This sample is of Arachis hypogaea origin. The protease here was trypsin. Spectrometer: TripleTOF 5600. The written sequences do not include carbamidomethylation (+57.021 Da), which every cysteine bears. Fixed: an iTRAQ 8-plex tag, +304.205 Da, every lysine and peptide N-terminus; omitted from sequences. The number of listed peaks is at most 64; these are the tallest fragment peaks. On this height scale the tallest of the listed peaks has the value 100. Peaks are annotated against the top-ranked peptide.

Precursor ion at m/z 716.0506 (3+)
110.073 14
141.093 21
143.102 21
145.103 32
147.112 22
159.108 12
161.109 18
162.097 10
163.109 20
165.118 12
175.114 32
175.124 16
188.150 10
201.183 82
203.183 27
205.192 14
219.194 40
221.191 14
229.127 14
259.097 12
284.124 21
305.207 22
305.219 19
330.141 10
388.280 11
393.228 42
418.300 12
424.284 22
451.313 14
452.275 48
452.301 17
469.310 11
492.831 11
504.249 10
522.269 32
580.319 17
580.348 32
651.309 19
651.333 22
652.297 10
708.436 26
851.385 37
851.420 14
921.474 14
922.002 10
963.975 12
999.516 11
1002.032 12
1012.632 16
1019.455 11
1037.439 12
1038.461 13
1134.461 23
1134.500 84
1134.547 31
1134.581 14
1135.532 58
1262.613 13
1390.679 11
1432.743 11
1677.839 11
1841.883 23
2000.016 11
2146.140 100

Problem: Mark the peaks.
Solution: {"393.23": "y3", "522.27": "y4", "651.31": "y5", "851.39": "y7", "1037.44": "y9", "1134.50": "y10", "452.28": "b1", "580.35": "b2", "1012.63": "b3", "229.13": "y2-17", "504.25": "y4-18", "1019.46": "y9-18", "1677.84": "y12-17", "424.28": "a1", "2146.14": "parent", "284.12": "internal-PGE"}

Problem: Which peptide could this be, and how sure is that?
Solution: FQKPGEAEEEFAR
Reliability: secure
Alternatives: none in contention

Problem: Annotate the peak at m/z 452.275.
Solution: The ion b1 accounts for m/z 452.275: the first residue (F), charge 1+.

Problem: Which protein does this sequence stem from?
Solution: soluble epoxide hydrolase (Ahy_A06g027052, A0A445CMH5), residues 154 to 166 (other genes whose proteins hold it: 1).

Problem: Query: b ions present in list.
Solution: b1, b2 and b3.